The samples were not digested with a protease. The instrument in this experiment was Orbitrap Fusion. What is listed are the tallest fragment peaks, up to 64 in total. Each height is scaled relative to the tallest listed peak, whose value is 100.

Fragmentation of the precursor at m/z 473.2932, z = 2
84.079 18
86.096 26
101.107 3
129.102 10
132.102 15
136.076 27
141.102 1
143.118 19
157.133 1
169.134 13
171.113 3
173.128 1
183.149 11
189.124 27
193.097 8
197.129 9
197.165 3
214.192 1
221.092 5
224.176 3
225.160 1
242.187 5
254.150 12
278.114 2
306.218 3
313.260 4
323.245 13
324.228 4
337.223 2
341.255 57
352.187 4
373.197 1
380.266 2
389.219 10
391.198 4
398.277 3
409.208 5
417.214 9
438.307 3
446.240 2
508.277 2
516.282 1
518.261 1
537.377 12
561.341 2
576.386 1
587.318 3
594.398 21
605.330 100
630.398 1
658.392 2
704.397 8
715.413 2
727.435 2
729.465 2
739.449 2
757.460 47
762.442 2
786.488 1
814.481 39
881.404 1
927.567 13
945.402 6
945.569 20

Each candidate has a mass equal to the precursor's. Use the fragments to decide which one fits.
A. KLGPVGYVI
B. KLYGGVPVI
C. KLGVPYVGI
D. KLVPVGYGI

D: KLVPVGYGI.

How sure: secure
Fragment matches: imm(L/I) = 86.10, a1 = 101.11, y1 = 132.10, imm(Y) = 136.08, internal VP-CO = 169.13, y2-H2O = 171.11, y2 = 189.12, internal GY-CO = 193.10, internal VP = 197.13, a2 = 214.19, internal GY = 221.09, b2-H2O = 224.18, b2-NH3 = 225.16, b2 = 242.19, internal PVG = 254.15, internal GYG = 278.11, a3 = 313.26, b3-H2O = 323.25, b3-NH3 = 324.23, b3 = 341.26, y3 = 352.19, y4-H2O = 391.20, y4 = 409.21, internal PVGY = 417.21, b4 = 438.31, y5 = 508.28, b5 = 537.38, b6-H2O = 576.39, b6 = 594.40, y6 = 605.33, y7 = 704.40, a7 = 729.47, b7-H2O = 739.45, b7 = 757.46, a8 = 786.49, b8 = 814.48